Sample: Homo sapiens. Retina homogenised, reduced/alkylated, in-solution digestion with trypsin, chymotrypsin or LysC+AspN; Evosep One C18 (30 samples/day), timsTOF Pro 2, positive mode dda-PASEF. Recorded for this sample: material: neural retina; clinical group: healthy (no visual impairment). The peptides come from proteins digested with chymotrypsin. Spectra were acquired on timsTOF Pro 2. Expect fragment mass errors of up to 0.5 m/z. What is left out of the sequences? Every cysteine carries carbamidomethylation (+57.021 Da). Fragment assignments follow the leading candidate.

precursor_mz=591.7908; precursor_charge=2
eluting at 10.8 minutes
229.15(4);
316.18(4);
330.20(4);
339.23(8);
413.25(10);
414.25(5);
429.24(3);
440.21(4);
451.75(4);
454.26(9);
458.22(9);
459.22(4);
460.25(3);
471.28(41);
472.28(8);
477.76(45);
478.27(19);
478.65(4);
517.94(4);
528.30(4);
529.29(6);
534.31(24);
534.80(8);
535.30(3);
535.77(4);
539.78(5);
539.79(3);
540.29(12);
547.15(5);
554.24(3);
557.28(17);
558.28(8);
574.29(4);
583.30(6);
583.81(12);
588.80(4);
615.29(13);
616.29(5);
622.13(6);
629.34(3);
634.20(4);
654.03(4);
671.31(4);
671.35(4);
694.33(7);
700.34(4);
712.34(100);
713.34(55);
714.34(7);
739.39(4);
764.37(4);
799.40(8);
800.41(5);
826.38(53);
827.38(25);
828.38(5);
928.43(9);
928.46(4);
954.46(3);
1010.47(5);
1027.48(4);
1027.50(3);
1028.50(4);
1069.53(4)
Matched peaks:
712.34  y7
713.34  y7+i
826.38  y8
477.76  y9²⁺
471.28  b4
827.38  y8+i
534.31  y10²⁺
615.29  y6
540.29  a5
413.25  y4
454.26  b4-NH3
928.43  b9
472.28  b4+i
339.23  b3-H2O
694.33  y7-H2O
1010.47  b10-NH3
616.29  y6+i
1027.48  b10
528.30  y5
229.15  b2
954.46  y9
Putative peptide: DLKNPSDSAVH
Match confidence: near certain, 99%
Other possibilities: n/a
Elemental formula: C49H79N15O19 | Precursor mass error: -0.5 ppm | Protein: Ubiquitin-associated protein 2-like (UBAP2L, Q14157) | Position in protein: 405-415 | Measured neutral mass: 1181.567 Da